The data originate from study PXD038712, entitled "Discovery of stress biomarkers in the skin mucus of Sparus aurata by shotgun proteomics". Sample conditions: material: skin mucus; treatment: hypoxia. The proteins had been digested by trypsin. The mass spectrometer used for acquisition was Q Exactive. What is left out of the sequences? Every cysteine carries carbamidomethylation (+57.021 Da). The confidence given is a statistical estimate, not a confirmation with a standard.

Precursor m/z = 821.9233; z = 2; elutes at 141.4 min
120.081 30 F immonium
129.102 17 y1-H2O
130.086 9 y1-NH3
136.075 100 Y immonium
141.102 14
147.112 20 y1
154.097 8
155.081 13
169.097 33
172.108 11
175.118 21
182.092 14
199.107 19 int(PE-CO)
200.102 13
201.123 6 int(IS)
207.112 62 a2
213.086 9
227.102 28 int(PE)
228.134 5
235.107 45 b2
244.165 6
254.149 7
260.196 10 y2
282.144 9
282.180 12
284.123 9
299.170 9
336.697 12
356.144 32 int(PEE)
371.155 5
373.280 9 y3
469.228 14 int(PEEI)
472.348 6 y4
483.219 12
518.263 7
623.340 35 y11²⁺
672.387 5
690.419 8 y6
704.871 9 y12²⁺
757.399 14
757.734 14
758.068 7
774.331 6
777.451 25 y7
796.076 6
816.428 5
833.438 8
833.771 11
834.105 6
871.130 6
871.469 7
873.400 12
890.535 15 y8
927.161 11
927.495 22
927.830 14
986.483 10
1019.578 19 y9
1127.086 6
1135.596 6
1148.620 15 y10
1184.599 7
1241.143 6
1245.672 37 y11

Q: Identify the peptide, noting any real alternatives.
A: {"SFYPEEISSMVLIK": 0.99}